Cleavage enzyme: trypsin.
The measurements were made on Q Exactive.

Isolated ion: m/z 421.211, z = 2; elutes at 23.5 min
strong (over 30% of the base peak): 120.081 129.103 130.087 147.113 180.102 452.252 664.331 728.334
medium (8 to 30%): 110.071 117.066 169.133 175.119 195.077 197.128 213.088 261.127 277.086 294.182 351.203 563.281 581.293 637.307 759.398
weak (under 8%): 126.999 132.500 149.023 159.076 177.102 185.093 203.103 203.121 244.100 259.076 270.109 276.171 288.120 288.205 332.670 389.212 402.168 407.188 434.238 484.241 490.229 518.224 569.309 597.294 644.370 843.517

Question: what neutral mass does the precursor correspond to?
It comes to 840.407 Da, via (m/z − 1.00728) × 2.

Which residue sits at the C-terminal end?
Lysine (K).

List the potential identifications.
IM[+15.9949]ETGFK
Est. probability: 99%

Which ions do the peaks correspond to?
y1 147.113
y2 294.182
y3 351.203
y4 452.252
y5 581.293
y6 728.334
b2 261.127
y1-H2O 129.103
y1-NH3 130.087
y2-H2O 276.171
y4-H2O 434.238
y5-H2O 563.281
y6-CH4SO 664.331
b2-CH4SO 197.128
b5-CH4SO 484.241
parent-CH4SO 2+ 389.212
int. TG 159.076
int. M[+15.9949]E-H2O 259.076
int. ETG-H2O 270.109
int. M[+15.9949]E 277.086
int. ETG 288.120
immonium F 120.081

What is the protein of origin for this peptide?
Peptidase S9 prolyl oligopeptidase active sitedomain-containing protein (TPE_2272, S6A4T1, Treponema pedis), residues 220 to 226.